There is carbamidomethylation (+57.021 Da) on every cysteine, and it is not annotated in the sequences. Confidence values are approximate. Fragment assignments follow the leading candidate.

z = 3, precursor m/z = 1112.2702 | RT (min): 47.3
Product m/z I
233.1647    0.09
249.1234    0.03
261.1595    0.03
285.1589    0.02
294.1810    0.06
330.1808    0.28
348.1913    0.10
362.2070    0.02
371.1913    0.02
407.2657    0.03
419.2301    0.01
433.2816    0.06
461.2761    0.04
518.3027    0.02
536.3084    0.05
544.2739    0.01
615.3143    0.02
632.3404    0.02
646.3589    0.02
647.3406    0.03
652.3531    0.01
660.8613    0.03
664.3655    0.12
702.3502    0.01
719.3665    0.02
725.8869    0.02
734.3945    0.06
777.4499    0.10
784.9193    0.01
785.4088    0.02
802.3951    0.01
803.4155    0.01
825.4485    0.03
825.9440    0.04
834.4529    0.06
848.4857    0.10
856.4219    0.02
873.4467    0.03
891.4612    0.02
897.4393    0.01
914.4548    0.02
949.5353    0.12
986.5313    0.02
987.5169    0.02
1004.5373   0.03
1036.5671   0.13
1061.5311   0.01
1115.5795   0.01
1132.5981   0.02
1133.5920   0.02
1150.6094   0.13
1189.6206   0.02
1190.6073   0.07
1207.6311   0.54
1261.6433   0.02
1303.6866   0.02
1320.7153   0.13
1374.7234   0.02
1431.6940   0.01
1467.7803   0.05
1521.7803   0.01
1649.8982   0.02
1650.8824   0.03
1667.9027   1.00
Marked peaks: 1207.6311 = y11+, 1150.6094 = y10+, 1320.7153 = y12+, 1036.5671 = y9+, 664.3655 = y5+, 949.5353 = y8+, 848.4857 = y7+, 777.4499 = y6+, 233.1647 = internal FI-CO, 1190.6073 = y11-NH3+, 734.3945 = y13++, 294.1810 = y2+, 1467.7803 = y13+, 536.3084 = y4+, 407.2657 = y3+, 261.1595 = internal FI, 647.3406 = y5-NH3+, 249.1234 = internal TF, 660.8613 = y12++, 1133.5920 = y10-NH3+, 1132.5981 = y10-H2O+, 518.3027 = y4-H2O+, 1189.6206 = y11-H2O+, 362.2070 = internal TFI, 1303.6866 = y12-NH3+, 725.8869 = y13-NH3++, 371.1913 = internal IQE, 646.3589 = y5-H2O+, 784.9193 = y14++, 419.2301 = internal TFIG, 652.3531 = y12-NH3++
Peptide: [+43.0058]-KVAVCDIPPRGLKMASTFIGNSTAIQELFK (high, 90%)
PTMs: carbamylation on the N-terminus | Formula: C148H244N40O43S2 | Monoisotopic mass: 3333.7577 Da | Mass error: +9.3 ppm | Cleavages seen: 13 of 29 | From protein: Tubulin beta-6 chain (TUBB6, Q9BUF5)

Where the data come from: Sample from Homo sapiens. Experimental condition: run type: fraction series; strain: Hep3B; material: cells; health: hepatocellular carcinoma; method: Q Exactive, data-dependent LC-MS/MS; fraction: fraction 18. Fragmentation was carried out by HCD.